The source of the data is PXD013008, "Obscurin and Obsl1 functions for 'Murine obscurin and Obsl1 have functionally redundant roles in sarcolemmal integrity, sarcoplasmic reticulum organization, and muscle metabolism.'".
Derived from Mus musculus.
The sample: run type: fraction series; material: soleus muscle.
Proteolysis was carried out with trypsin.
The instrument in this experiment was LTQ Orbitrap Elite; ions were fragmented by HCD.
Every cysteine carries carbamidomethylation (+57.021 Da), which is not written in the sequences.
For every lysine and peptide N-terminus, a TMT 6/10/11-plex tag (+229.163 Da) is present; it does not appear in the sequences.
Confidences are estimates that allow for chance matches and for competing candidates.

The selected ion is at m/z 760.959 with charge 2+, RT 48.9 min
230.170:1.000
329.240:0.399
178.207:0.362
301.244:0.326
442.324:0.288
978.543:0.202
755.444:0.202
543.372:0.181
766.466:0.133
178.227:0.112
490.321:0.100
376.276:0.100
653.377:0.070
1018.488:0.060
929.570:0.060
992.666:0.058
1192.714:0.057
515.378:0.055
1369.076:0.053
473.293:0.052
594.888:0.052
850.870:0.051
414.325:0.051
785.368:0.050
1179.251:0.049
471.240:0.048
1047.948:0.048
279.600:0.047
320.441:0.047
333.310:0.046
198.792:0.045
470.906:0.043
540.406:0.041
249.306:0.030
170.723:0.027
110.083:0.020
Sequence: VLTPDLYNK
Match probability: 99%
Molecular formula: C65[13C]8H119N13[15N]2O19
Calculated mass: 1519.9016 Da
Share of listed intensity explained: 69%
Bonds covered: 7 of 8
From protein: Creatine kinase M-type (Ckm, P07310)
Residues: 33-41
Organism: Mus musculus
Residues the ladder does not order: P4-D5
Assignments:
230.17,intact tag
301.24,a1
329.24,b1
376.28,y1
414.33,a2
442.32,b2
473.29,y2-17
490.32,y2
515.38,a3
543.37,b3
653.38,y3
755.44,b5
766.47,y4
978.54,y6